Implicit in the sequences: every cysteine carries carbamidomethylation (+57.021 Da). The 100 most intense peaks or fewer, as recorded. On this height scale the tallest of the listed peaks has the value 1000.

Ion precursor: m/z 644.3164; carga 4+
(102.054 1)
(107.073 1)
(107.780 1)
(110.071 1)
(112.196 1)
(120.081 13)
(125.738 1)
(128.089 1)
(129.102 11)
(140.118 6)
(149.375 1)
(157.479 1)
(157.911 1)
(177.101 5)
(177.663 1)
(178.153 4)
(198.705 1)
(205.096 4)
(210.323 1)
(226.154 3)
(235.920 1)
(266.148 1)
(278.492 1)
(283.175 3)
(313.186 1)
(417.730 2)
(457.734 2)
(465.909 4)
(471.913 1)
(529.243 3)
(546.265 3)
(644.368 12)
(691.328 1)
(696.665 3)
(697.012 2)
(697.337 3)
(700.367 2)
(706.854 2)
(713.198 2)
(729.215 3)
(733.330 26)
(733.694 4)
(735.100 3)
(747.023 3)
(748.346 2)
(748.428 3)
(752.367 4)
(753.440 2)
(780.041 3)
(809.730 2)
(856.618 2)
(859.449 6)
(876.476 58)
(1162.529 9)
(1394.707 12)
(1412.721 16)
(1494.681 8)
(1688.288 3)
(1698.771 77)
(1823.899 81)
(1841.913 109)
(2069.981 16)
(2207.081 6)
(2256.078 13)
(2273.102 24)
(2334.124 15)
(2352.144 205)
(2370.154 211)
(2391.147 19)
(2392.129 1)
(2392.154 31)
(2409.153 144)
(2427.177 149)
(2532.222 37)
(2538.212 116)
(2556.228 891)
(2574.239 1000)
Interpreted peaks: 876.48 = y_6; 1412.72 = y_10; 1841.91 = y_14; 696.67 = y_16(3+) +MD; 2273.10 = y_18 +GK; 2370.15 = y_19 +P; 2427.18 = y_20 +G; 809.73 = y_20(3+); 205.10 = b_2 +FG; 733.33 = b_7; 1162.53 = b_11; 1698.77 = b_15; 546.27 = y_4-H2O; 859.45 = y_6-NH3; 1394.71 = y_10-H2O; 1823.90 = y_14-H2O; 2069.98 = y_16-H2O; 2256.08 = y_18-NH3; 2352.14 = y_19-H2O; 2409.15 = y_20-H2O; 177.10 = a_2; 2574.24 = precursor; 283.18 = PGK internal; 529.24 = PGKMD internal; 102.05 = imm(E); 110.07 = imm(H); 120.08 = imm(F)
Likeliest peptide: FGPGKMDSRGEHRQDRRERPY (confidence 0.90)
Elemental formula: C107H168N40O33S
Calculated mass: 2573.2418 Da
Precursor mass error: -2.1 ppm
Share of listed intensity explained: 64%
Bonds covered: 7 of 20
Protein: RNA-binding protein FUS (FUS, P35637)
Precursor neutral mass: 2573.236 Da
Stretches of unproven order: G4-K5, M6-D7, S8-E11, H12-D15, R16-Y21

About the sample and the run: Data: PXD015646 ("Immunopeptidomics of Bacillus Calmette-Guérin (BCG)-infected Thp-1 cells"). Experimental condition: organism: Homo sapiens infected with Mycobacterium bovis BCG; strain: THP-1; material: macrophage-like cells (PMA-differentiated); treatment: infection with BCG-GFP; extract: HLA class I-bound peptides (W6/32 immunoprecipitation); fraction: pooled odd HPLC fractions. No digest: the peptides were measured without adding a protease. MS/MS acquired on Orbitrap Fusion Lumos.